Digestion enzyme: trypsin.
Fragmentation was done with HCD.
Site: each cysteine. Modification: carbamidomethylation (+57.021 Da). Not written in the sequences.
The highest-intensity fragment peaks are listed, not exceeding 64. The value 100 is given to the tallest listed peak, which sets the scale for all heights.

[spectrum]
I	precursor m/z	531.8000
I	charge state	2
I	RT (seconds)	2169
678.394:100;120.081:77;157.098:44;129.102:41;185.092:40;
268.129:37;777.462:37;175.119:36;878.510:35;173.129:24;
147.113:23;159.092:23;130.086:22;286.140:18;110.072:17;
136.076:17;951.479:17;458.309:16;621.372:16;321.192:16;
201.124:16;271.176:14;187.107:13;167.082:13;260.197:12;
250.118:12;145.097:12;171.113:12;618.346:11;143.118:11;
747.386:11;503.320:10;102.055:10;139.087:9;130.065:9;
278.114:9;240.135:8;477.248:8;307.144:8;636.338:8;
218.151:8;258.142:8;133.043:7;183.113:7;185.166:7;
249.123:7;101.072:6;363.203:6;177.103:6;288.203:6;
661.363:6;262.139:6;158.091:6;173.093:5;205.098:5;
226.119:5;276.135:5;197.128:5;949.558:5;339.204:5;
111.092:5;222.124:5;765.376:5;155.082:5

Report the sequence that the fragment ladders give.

Since the precursor at m/z 531.8000 has charge 2+, its neutral mass is 1061.585 Da.

y series | from C-terminus | start H2O + H+ (19.018):
y1 175.119: +156.101 = R
y2 288.203: +113.084 = L/I
y4 458.309: +170.106 = possibly A + V, or G + L/I
y5 621.372: +163.063 = Y
y6 678.394: +57.022 = G
y7 777.462: +99.068 = V
y8 878.510: +101.048 = T
What remains between the final y ion and the whole peptide (MH+)? 184.08 = possibly P + S

b ions: N-terminus first, starting mass one proton (1.007):
b2 185.092: +184.085 = possibly P + S
b3 286.140: +101.048 = T

So far the sequence reads [gap 184.085]TVGY[gap 170.106]LR, with masses in place of the unread parts. Mass does not tell L from I, so L stands for either.

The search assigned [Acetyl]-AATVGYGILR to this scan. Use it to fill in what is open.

The gap of 184.085 is [Acetyl]-AA, calculated 184.085.
The gap of 170.106 is GI, calculated 170.106.
The peptide's calculated mass is 1061.587 Da.

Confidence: 99%
Matched peaks: {"678.394": "y6", "157.098": "a2", "185.092": "b2", "268.129": "b3-H2O", "777.462": "y7", "175.119": "y1", "878.510": "y8", "173.129": "TV-CO internal", "286.140": "b3", "136.076": "immonium Y", "458.309": "y4", "621.372": "y5", "201.124": "TV internal", "271.176": "y2-NH3", "167.082": "b2-H2O", "145.097": "AT-CO internal", "171.113": "GI internal", "143.118": "GI-CO internal", "278.114": "GYG internal", "258.142": "a3", "183.113": "TV-H2O internal", "288.203": "y2", "661.363": "y6-NH3", "158.091": "y1-NH3", "173.093": "AT internal", "155.082": "AT-H2O internal"}